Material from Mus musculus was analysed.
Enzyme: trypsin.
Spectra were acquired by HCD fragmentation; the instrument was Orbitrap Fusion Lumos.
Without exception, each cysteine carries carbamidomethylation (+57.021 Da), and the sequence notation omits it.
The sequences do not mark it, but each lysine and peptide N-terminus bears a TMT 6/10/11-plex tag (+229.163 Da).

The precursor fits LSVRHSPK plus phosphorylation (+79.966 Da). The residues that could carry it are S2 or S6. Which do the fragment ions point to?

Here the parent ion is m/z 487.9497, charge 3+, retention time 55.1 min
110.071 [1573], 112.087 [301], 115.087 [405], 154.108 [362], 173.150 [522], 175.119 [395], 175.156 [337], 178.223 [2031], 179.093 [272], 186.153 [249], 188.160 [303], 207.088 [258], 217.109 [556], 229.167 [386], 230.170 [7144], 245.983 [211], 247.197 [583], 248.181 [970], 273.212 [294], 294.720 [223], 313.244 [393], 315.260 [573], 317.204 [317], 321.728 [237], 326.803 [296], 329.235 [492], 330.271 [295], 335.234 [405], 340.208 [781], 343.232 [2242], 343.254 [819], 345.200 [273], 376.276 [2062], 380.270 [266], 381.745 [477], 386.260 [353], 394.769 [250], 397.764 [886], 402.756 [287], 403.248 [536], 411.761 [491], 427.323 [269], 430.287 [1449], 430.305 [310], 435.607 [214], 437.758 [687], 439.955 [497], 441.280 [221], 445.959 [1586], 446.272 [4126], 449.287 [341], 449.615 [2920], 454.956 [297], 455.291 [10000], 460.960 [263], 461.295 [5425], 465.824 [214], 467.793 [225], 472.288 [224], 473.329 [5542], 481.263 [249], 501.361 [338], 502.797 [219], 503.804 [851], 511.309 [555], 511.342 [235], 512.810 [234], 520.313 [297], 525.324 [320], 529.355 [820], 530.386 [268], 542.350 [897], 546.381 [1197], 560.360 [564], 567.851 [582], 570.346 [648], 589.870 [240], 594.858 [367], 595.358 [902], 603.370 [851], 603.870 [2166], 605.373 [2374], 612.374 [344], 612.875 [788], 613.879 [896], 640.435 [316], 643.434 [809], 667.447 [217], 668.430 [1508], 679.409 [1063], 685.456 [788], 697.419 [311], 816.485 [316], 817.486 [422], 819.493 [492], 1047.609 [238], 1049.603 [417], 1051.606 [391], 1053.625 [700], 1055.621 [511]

The site is S6, and the peptide is written LSVRHS[Phospho]PK. The ion evidence from b4²⁺ at 343.232, b2 at 430.287 and b3 at 529.355 matches a modified S6 and not a modification on S2.

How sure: 99%
Ions assigned:
m/z 455.291: parent-H3PO4³⁺
m/z 230.170: whole tag
m/z 473.329: y2
m/z 446.272: b6-H3PO4²⁺
m/z 343.232: b4²⁺
m/z 376.276: y1
m/z 110.071: imm(H)
m/z 668.430: b4-NH3
m/z 430.287: b2
m/z 679.409: y4-H3PO4
m/z 542.350: y3-H3PO4
m/z 529.355: b3
m/z 343.254: b1
m/z 685.456: b4
m/z 340.208: y4-H3PO4²⁺
m/z 315.260: a1
m/z 511.309: y7-H3PO4²⁺
m/z 403.248: b5-NH3²⁺
m/z 411.761: b5²⁺
m/z 501.361: a3
m/z 112.087: imm(R-NH3)
m/z 402.756: b5-H2O²⁺
m/z 511.342: b3-H2O
m/z 467.793: y6-H3PO4²⁺
m/z 667.447: b4-H2O